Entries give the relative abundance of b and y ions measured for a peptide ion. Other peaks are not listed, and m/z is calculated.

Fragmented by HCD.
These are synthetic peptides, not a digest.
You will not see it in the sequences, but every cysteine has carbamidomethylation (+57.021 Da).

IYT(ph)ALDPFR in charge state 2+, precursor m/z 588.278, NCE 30
175.119=10% y1,
277.155=27% b2,
419.240=100% y3,
458.169=13% b3,
534.267=32% y4,
647.351=53% y5,
718.388=35% y6,
899.402=21% y7,
1062.466=11% y8

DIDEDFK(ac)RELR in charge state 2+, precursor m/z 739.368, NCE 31
175.119=23% y1,
229.118=9% b2,
288.203=45% y2,
344.145=7% b3,
372.230=2% y5 2+,
417.246=5% y3,
445.764=89% y6 2+,
473.188=1% b4,
503.277=19% y7 2+,
531.249=1% b8 2+,
567.799=92% y8 2+,
588.215=2% b5,
595.770=2% b9 2+,
625.312=11% y9 2+,
681.854=100% y10 2+,
1061.490=4% b8,
1190.532=24% b9,
1303.616=8% b10

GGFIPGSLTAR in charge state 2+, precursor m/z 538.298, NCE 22
262.119=31% b3,
347.204=25% y3,
351.201=20% y7 2+,
375.203=22% b4,
407.743=5% y8 2+,
472.255=1% b5,
604.341=3% y6,
701.394=100% y7,
814.478=1% y8

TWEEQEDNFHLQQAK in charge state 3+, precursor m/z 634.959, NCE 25
147.113=3% y1,
218.150=2% y2,
288.134=35% b2,
346.208=2% y3,
417.177=5% b3,
474.267=3% y4,
493.264=2% y8 2+,
546.219=2% b4,
550.778=4% y9 2+,
587.351=4% y5,
615.299=7% y10 2+,
679.328=9% y11 2+,
724.410=4% y6,
743.850=24% y12 2+,
808.371=100% y13 2+,
871.478=2% y7,
901.411=4% y14 2+,
985.521=2% y8,
1100.548=2% y9,
1229.591=2% y10

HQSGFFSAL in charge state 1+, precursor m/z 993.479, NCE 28
266.125=100% b2,
353.157=23% b3,
410.178=13% b4,
437.239=5% y4,
557.247=53% b5,
704.315=59% b6,
728.361=12% y7,
791.347=32% b7,
856.420=11% y8,
862.384=43% b8

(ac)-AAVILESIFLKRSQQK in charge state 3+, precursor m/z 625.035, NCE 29
185.092=17% b2,
284.160=33% b3,
397.245=11% b4,
510.329=2% b5,
517.809=1% y8 2+,
574.351=1% y9 2+,
617.867=9% y10 2+,
646.363=1% y5,
682.388=26% y11 2+,
738.930=69% y12 2+,
774.458=1% y6,
795.472=100% y13 2+,
845.007=17% y14 2+,
880.525=8% y15 2+,
887.542=1% y7,
1034.611=2% y8

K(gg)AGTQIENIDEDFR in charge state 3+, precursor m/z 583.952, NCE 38
175.119=14% y1,
300.659=2% b5 2+,
314.182=9% b2,
322.187=100% y2,
371.204=7% b3,
437.214=11% y3,
472.251=9% b4,
566.257=26% y4,
600.310=49% b5,
681.284=49% y5,
713.394=15% b6,
794.368=12% y6,
842.437=5% b7,
908.411=23% y7,
956.480=4% b8,
1037.453=9% y8

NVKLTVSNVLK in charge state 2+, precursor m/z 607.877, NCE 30
147.113=11% y1,
214.119=4% b2,
260.197=12% y2,
342.214=18% b3,
359.265=3% y3,
428.748=1% b8 2+,
455.298=11% b4,
473.308=3% y4,
478.282=1% b9 2+,
501.321=2% y9 2+,
550.856=6% y10 2+,
556.345=4% b5,
560.340=15% y5,
655.414=4% b6,
659.409=12% y6,
742.446=3% b7,
760.456=47% y7,
856.489=10% b8,
873.540=100% y8,
955.557=7% b9,
1068.641=2% b10

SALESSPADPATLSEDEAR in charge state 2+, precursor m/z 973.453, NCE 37
159.076=8% b2,
175.119=5% y1,
246.156=10% y2,
272.160=10% b3,
375.199=13% y3,
401.203=4% b4,
490.226=5% y4,
619.268=2% y5,
706.300=10% y6,
819.384=7% y7,
920.432=7% y8,
991.469=5% y9,
1088.522=100% y10,
1203.549=6% y11,
1274.586=4% y12,
1371.639=26% y13,
1458.671=4% y14,
1545.703=5% y15

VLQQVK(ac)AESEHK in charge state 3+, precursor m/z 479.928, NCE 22
147.113=1% y1,
213.160=24% b2,
284.172=2% y2,
341.218=4% b3,
350.667=1% y6 2+,
369.729=3% b6 2+,
435.719=6% y7 2+,
469.277=2% b4,
485.254=6% y8 2+,
500.246=3% y4,
549.283=14% y9 2+,
568.345=4% b5,
613.312=100% y10 2+,
629.289=4% y5,
669.854=41% y11 2+,
700.326=9% y6,
870.432=4% y7,
969.500=3% y8

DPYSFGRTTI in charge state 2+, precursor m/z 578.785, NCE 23
132.102=7% y1,
213.087=28% b2,
233.150=7% y2,
334.197=2% y3,
347.698=2% y6 2+,
376.150=34% b3,
462.714=3% b8 2+,
463.182=28% b4,
472.745=22% y8 2+,
490.298=3% y4,
513.238=19% b9 2+,
521.272=27% y9 2+,
547.320=44% y5,
610.251=6% b5,
694.388=61% y6,
781.420=100% y7,
823.373=6% b7,
924.421=7% b8,
944.484=41% y8,
1025.469=10% b9